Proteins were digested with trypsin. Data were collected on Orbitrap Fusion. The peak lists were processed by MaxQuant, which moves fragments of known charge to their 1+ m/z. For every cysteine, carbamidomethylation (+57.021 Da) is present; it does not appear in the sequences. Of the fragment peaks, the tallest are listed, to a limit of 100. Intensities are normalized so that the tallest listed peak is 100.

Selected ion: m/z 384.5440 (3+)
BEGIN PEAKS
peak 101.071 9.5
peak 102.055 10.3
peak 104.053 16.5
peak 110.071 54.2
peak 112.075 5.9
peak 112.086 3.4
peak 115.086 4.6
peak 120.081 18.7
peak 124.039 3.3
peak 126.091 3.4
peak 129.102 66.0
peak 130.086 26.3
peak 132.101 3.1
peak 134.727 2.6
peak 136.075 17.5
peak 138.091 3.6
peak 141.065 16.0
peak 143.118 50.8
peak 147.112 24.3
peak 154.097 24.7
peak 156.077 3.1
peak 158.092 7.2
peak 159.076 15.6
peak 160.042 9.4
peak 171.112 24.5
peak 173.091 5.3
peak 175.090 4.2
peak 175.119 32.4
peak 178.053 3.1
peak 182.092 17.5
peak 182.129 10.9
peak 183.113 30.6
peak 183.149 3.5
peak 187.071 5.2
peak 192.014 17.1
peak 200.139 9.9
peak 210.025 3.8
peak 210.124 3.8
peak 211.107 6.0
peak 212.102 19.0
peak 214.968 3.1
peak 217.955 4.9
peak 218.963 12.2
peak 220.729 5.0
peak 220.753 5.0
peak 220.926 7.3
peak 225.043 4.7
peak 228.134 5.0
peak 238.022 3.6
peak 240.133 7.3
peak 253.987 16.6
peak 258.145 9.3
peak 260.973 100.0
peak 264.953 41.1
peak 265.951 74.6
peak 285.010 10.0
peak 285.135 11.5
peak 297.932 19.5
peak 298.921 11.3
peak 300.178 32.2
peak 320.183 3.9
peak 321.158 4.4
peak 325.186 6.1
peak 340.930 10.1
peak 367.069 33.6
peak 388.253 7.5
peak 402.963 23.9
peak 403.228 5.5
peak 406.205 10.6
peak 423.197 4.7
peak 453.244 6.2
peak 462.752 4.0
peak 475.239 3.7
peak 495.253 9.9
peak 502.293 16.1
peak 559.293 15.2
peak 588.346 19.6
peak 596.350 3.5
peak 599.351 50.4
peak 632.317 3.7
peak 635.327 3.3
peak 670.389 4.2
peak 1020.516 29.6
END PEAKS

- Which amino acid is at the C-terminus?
  Lysine [K].

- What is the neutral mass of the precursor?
  Applying (m/z − 1.00728) × 3 yields 1150.610 Da.

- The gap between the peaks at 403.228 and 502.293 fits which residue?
  The step is 99.065; valine (V) has residue mass 99.068 and matches it.

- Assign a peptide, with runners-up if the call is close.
  1. QVLGDHVQQK | very high, 99%

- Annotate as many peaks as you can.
  y1 (147.11) | y2(2+) (138.09) | y3 (403.23) | y4 (502.29) | y5(2+) (320.18) | y7(2+) (406.21) | y8(2+) (462.75) | b2 (228.13) | y1-H2O (129.10) | y1-NH3 (130.09) | y2-NH3 (258.15) | b2-H2O (210.12) | b2-NH3 (211.11) | b5-H2O (495.25) | b6-H2O (632.32) | a1 (101.07) | a2 (200.14) | Imm-H (110.07)

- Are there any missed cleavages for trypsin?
  There are none.